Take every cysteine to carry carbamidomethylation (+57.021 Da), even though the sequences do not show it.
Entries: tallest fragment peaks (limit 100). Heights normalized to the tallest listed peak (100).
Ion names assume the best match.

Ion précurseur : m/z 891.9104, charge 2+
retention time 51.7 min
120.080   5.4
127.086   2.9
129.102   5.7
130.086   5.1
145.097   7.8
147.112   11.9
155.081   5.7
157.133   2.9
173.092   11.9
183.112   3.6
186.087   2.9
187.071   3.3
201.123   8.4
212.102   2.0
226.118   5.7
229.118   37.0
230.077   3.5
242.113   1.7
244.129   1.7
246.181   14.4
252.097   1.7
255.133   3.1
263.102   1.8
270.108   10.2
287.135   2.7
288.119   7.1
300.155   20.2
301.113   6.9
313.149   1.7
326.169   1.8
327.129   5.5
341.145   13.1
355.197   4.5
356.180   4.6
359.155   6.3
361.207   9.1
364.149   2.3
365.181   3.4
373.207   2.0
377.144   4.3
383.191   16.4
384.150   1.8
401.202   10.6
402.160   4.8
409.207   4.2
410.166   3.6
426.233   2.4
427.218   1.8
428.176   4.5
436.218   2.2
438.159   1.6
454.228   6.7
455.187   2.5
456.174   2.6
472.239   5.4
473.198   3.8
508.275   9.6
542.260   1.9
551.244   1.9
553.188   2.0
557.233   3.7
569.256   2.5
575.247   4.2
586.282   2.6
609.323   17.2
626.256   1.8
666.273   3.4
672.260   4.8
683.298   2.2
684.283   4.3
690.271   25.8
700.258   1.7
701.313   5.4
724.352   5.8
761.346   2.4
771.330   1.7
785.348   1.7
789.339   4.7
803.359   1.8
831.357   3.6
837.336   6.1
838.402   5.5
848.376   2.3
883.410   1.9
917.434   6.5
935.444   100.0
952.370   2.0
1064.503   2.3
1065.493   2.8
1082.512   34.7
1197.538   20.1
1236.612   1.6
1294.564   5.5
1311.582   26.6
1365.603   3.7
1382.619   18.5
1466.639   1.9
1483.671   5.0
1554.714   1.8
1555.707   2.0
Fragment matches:
* 147.11 = y1
* 246.18 = y2
* 361.21 = y3
* 508.28 = y4
* 609.32 = y5
* 724.35 = y6
* 935.44 = y8
* 1082.51 = y9
* 1197.54 = y10
* 1311.58 = y11
* 1382.62 = y12
* 1483.67 = y13
* 1554.71 = y14
* 229.12 = b2
* 300.16 = b3
* 401.20 = b4
* 472.24 = b5
* 586.28 = b6
* 701.31 = b7
* 848.38 = b8
* 129.10 = y1-H2O
* 130.09 = y1-NH3
* 917.43 = y8-H2O
* 1064.50 = y9-H2O
* 1065.49 = y9-NH3
* 1294.56 = y11-NH3
* 1365.60 = y12-NH3
* 1466.64 = y13-NH3
* 383.19 = b4-H2O
* 454.23 = b5-H2O
* 569.26 = b6-NH3
* 683.30 = b7-H2O
* 684.28 = b7-NH3
* 831.36 = b8-NH3
* 201.12 = a2
* 373.21 = a4
* 145.10 = int. AT-CO
* 155.08 = int. AT-H2O
* 173.09 = int. AT
* 186.09 = int. AN
* 187.07 = int. DA
* 212.10 = int. PN
* 226.12 = int. ATA-H2O
* 230.08 = int. ND
* 244.13 = int. ATA
* 263.10 = int. DF
* 270.11 = int. DAT-H2O
* 287.14 = int. TAN
* 288.12 = int. DAT
* 301.11 = int. AND
* 327.13 = int. PND
* 359.16 = int. DATA
* 364.15 = int. DTF
* 377.14 = int. NDF
* 402.16 = int. TAND
* 428.18 = int. PNDT
* 575.25 = int. PNDTF
* 690.27 = int. PNDTFD
* 120.08 = imm F
* 1555.71 = y14 13C
First choice: LDATANDFPNDTFDVK
Estimated probability: 99%
Modifications: none
Chemical formula: C78H115N19O29
Theoretical neutral mass: 1781.8108 Da
Bonds covered: 13 of 15
Species: Brassica napus
Stretches of unproven order: L1-D2, P9-N10

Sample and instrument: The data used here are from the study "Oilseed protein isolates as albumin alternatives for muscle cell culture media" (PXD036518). Experimental condition: organism: Brassica napus; material: rapeseed protein isolate; extract: alkaline extraction, acid precipitation, soluble at pH 7.2, ultrafiltration 3 kDa. Digestion: trypsin. These are HCD spectra acquired on Orbitrap Exploris 480.